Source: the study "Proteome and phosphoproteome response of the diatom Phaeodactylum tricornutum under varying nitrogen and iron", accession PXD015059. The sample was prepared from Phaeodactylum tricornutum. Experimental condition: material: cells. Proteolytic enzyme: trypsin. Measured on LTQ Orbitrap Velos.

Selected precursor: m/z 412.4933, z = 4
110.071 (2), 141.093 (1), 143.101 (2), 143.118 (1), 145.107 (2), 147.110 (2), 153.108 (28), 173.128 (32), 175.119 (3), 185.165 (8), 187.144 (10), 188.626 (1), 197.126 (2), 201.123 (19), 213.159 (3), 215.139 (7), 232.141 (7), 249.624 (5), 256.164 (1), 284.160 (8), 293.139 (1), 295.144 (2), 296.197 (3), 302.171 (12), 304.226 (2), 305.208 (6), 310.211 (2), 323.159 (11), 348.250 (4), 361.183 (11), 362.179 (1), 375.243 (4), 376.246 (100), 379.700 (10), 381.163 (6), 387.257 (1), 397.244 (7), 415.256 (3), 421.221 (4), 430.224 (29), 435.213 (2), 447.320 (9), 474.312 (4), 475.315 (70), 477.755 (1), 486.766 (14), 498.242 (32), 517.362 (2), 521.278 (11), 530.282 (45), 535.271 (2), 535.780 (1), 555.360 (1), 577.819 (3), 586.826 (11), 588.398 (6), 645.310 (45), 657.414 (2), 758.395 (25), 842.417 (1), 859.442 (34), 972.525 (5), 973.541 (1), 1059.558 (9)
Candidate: (+304.21)-AVISLTLFHEGR (confidence 99%)
PTMs: an iTRAQ 8-plex tag on the N-terminus
Chemical formula: C68[13C]7H123N20[15N]O20
Calculated mass: 1645.9458 Da
Share of listed intensity explained: 86%
Cleavages seen: 11 of 11
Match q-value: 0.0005
Protein: Mitochondrial carrier (PTTT1_LOCUS53234, A0A8J9X8P5)
Organism: Phaeodactylum tricornutum
Order taken from the database: none
Peak annotations: Imm-H at 110.07, IS-28 internal at 173.13, y1 at 175.12, VI-28 internal at 185.17, LT-28 internal at 187.14, IS internal at 201.12, VI internal at 213.16, LT internal at 215.14, y2 at 232.14, y4^2 at 249.62, SLT-18 internal at 284.16, SLT internal at 302.17, y5^2 at 323.16, y3 at 361.18, b1 at 376.25, y6^2 at 379.70, ISLT internal at 415.26, y7-18^2 at 421.22, y7^2 at 430.22, a2 at 447.32, b2 at 475.32, y8^2 at 486.77, y4 at 498.24, y9-18^2 at 521.28, y9^2 at 530.28, y10-18^2 at 577.82, y10^2 at 586.83, b3 at 588.40, y5 at 645.31, y6 at 758.40, y7-17 at 842.42, y7 at 859.44, y8 at 972.53, y9 at 1059.56